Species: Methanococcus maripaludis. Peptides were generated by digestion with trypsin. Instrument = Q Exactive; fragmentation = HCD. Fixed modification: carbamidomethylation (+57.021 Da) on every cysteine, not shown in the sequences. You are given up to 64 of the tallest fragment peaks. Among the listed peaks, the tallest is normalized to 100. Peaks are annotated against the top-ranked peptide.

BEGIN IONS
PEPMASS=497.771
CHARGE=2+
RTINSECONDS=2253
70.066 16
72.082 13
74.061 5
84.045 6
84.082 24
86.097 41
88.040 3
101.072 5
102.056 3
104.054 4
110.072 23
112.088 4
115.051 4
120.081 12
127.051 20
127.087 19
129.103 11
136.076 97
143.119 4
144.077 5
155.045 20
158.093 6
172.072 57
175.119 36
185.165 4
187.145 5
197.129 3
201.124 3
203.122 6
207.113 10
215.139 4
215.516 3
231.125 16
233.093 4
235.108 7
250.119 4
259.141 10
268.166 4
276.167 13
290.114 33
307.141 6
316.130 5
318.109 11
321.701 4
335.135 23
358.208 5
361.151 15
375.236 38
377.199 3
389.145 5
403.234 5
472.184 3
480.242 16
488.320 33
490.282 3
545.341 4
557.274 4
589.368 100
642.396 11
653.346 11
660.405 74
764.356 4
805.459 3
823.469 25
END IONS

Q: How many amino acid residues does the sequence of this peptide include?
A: Number of residues: 9.

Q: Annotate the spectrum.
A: y(1) +R (175.12), y(2) +T (276.17), y(3) +V (375.24), y(4) +I (488.32), y(5) +T (589.37), y(6) +A (660.41), y(7) +Y (823.47), b(2) +GN (172.07), b(3) +Y (335.14), y(1)-NH3 (158.09), y(2)-NH3 (259.14), y(3)-NH3 (358.21), y(6)-H2O (642.40), y(6)-H2O^2 (321.70), y(7)-H2O (805.46), y(7)-H2O^2 (403.23), b(2)-NH3 (155.05), b(3)-NH3 (318.11), b(4)-NH3 (389.15), a(2) (144.08), a(3) (307.14), internal TI-CO (187.15), internal TI-H2O (197.13), internal VT (201.12), internal YA-CO (207.11), internal TI (215.14), internal YA (235.11), immonium V (72.08), immonium T (74.06), immonium L/I (86.10), immonium R-NH3 (112.09), immonium Y (136.08)

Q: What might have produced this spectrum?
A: {"GNYATIVTR": 0.99}

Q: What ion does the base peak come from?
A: The peak at m/z 589.368 is the ion y(5), which here means the last 5 residues (TIVTR), charge 1+.